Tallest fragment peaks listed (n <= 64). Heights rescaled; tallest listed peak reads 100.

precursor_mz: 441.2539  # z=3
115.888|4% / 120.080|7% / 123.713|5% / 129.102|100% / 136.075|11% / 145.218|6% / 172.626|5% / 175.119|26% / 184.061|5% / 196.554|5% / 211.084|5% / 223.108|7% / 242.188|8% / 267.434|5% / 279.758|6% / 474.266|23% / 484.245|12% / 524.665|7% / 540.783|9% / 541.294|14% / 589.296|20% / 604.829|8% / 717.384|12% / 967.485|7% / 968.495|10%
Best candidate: LKISYKDALDR (very strong, 99%)
Modifications: none
Formula: C59H100N16O18
Backbone bonds with an ion: 7 of 10
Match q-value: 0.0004
Protein's organism: Homo sapiens
Neutral mass: 1320.740 Da
Order not fixed by the main ion series: S4-Y5, A8-D10
What each peak is: y1 175.119 | y4 474.266 | y5 589.296 | y6 717.384 | y8 967.485 | y8²⁺ 484.245 | y9²⁺ 540.783 | y10²⁺ 604.829 | b2 242.188 | imm Y 136.075

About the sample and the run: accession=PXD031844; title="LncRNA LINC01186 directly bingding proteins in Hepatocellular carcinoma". This one is from Homo sapiens. The study asks which proteins bind the long noncoding RNA LINC01186 (SALIS), which promotes hepatocellular carcinoma. In vitro-transcribed full-length LINC01186 RNA and a control EGFP RNA were used to pull down proteins from HepG2 cell lysate, and the bound proteins were identified by LC-MS/MS. Recorded for this sample: strain: HepG2; material: cell lysate; extract: RNA pulldown, in-gel tryptic digest. Digestion was done with trypsin. For these measurements the instrument was Orbitrap Fusion and fragmentation was done by HCD.